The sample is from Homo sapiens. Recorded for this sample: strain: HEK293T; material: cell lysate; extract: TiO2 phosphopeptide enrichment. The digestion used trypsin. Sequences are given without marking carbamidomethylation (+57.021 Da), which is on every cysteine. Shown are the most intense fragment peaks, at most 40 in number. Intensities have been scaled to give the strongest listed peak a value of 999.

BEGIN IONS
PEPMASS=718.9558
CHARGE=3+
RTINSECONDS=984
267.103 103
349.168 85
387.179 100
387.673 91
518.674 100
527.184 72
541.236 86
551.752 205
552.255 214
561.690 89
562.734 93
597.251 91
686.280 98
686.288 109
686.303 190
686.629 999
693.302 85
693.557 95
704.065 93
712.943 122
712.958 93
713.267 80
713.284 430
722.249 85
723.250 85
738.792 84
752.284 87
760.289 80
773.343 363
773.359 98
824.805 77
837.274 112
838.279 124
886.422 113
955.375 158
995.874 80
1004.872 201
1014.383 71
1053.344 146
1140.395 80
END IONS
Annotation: y3 (349.168), y7^2 (387.179), b9-NH3^2 (518.674), b9^2 (527.184), b5 (541.236), y10^2 (551.752), y10^2 isotope (552.255), b10-H2O^2 (561.690), parent-H3PO4^3 (686.288), parent-H2O^3 (712.943), parent-NH3^3 (713.284), b6 (722.249), b13^2 (760.289), y7 (773.343), b14^2 (824.805), b7 (837.274), y8 (886.422), b9-H3PO4 (955.375), b18-H2O^2 (995.874), b18^2 (1004.872), b9 (1053.344), b10 (1140.395)
Likeliest peptide: (pyro)-QRGSET(ph)DTDSEIHESASDK, moderate; (pyro)-QRGS(ph)ETDTDSEIHESASDK, very low
Positional isomers that this scan does not fully resolve.
Protein match: Protein PRRC2C (PRRC2C, Q9Y520) | Position in protein: 1260-1278 | Taxon: Homo sapiens | Measured neutral mass: 2153.846 Da